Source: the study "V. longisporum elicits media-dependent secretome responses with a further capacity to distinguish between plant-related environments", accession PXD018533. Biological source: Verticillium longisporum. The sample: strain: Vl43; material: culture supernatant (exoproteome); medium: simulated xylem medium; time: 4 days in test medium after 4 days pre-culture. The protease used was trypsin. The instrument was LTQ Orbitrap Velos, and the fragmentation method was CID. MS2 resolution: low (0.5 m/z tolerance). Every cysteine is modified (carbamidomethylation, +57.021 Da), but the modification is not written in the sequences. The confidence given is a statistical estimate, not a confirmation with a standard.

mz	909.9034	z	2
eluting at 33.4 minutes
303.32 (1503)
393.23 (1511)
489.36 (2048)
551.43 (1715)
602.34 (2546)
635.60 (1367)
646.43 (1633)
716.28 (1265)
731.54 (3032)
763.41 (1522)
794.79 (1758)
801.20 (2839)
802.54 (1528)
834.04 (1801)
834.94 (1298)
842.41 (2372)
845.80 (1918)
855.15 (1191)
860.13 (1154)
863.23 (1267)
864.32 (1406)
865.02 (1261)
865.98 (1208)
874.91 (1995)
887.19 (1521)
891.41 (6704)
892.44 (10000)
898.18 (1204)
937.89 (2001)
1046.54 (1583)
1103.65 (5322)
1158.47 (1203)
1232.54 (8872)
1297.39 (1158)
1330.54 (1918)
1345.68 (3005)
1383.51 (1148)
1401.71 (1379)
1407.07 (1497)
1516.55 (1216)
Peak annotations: [(303.32, "y3"), (489.36, "y5"), (602.34, "y6"), (716.28, "b7"), (731.54, "y7"), (802.54, "y8"), (1046.54, "y10"), (1103.65, "y11"), (1232.54, "y12"), (1330.54, "b13"), (1345.68, "y13"), (1401.71, "b14"), (1516.55, "b15")]
Possible identities: {"AGETDLEGEDAELAN[Deamidated]GAR": "98%"}
Formula: C72H115N21O34; Calculated monoisotopic mass: 1817.7915 Da; Precursor error: +0.4 ppm; Share of listed intensity explained: 39%; Stretches of unproven order: A1-D5, E9-D10, G16-R18